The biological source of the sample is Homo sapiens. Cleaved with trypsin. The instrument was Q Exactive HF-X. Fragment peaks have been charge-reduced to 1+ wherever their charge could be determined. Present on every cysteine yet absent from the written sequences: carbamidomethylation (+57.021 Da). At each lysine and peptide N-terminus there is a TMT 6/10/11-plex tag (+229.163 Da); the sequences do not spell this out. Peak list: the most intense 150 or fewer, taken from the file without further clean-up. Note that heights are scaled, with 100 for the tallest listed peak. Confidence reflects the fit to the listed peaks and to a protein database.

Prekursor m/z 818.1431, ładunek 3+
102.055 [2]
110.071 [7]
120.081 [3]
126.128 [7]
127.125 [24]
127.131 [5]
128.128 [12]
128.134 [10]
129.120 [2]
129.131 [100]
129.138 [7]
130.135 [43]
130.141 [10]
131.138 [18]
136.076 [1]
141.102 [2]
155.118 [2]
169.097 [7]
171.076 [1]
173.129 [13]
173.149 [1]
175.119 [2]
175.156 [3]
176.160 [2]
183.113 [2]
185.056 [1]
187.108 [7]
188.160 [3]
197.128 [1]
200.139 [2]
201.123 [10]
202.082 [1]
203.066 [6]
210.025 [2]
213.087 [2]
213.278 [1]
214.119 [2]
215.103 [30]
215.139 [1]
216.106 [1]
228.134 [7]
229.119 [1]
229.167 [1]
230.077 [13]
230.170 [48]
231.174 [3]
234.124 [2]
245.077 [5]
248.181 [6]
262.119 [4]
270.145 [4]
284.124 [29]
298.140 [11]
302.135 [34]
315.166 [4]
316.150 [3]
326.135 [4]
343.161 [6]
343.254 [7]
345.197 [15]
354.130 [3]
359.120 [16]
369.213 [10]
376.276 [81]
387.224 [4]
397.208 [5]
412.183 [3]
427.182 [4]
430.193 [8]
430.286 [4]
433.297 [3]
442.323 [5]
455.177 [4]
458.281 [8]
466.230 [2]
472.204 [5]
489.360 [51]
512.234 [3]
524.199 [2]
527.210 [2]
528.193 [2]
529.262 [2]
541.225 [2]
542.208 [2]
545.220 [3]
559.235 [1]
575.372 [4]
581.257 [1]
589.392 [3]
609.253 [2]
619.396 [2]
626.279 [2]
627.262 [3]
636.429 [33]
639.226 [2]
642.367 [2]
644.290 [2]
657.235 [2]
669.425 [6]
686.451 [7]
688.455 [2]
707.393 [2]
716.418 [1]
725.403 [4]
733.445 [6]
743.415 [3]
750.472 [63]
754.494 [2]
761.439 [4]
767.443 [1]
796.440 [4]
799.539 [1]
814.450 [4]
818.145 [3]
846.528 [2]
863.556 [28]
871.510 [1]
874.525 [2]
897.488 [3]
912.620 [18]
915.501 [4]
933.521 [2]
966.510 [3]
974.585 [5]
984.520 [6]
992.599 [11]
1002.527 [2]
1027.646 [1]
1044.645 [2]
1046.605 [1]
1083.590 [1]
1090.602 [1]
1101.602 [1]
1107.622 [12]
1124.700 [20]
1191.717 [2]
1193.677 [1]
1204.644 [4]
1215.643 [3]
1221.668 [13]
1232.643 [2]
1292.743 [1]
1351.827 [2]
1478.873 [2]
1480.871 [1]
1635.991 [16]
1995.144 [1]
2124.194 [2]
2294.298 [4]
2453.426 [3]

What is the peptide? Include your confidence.
DLPSTATSVNIPDLLPGRK - secure, 98%

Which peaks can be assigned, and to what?
129.131,reporter
376.276,y1
230.170,cleaved tag
130.135,reporter
127.125,reporter
1124.700,y8
131.138,reporter
912.620,y6
345.197,b1
128.128,reporter
128.134,reporter
130.141,reporter
458.281,b2
686.451,y4
129.138,reporter
126.128,reporter
669.425,y4-NH3
984.520,b8-H2O
127.131,reporter
814.450,b6
725.403,b5-H2O
796.440,b6-H2O
430.286,a2
915.501,b7
897.488,b7-H2O
743.415,b5
1215.643,b10
818.145,prec(3+)
231.174,cleaved tag+i
1351.827,y10
1002.527,b8
619.396,y9(2+)
642.367,b4
1995.144,y17
1101.602,b9
1027.646,y7
1083.590,b9-H2O
799.539,y5

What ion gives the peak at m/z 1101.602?
The peak at m/z 1101.602 belongs to b9, i.e. the first 9 residues (DLPSTATSV), charge 1+.

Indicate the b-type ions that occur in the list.
b1, b2, b4, b5, b6, b7, b8, b9 and b10.

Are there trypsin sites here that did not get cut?
1 missed, following R18.